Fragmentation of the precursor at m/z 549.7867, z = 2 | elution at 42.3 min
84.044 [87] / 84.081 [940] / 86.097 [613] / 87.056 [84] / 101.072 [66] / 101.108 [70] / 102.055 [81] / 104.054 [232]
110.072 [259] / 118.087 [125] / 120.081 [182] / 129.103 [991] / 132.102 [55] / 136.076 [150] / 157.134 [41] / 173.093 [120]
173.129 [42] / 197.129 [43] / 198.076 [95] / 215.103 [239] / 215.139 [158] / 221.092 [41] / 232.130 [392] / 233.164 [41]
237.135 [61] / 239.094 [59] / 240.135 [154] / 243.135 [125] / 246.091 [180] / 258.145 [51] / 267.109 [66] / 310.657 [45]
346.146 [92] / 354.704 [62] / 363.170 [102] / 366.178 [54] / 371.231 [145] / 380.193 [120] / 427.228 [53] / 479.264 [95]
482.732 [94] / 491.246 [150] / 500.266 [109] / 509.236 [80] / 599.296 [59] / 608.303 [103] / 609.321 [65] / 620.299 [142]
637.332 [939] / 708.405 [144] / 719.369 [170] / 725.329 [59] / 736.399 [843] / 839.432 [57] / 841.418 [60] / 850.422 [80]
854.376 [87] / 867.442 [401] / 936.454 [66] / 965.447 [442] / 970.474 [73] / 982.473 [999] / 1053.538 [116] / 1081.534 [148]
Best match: KEIEHVMNV
Est. probability: 99%
Other possibilities: none close
Monoisotopic mass: 1097.5539 Da
Bonds covered: 8 of 8
Taxon: Homo sapiens
Observed mass: 1097.559 Da
Stretches of unproven order: none
What each peak is:
ion	m/z
imm E-18	84.04
imm K-17	84.08
imm L/I	86.10
imm N	87.06
a1	101.11
imm E	102.06
imm M	104.05
imm H	110.07
y1	118.09
y2-17	215.10
int. EI-28	215.14
y2	232.13
int. HV	237.14
b2-18	240.14
int. EI	243.14
int. MN	246.09
b2	258.15
int. EH	267.11
b5-17(2+)	310.66
y3-17	346.15
y3	363.17
int. EHV	366.18
b3	371.23
int. IEH	380.19
int. IEHV	479.26
b8-17(2+)	482.73
b8(2+)	491.25
b4	500.27
int. EIEH	509.24
y5	599.30
b5-17	620.30
b5	637.33
a6	708.41
b6-17	719.37
b6	736.40
y7	841.42
b7-17	850.42
b7	867.44
y8	970.47

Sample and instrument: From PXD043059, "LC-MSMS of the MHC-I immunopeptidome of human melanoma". The biological material was derived from Homo sapiens. Sample details: extract: MHC class I immunoprecipitated peptides. No protease digestion was performed before the peptides were measured. Note that the instrument was orbitrap.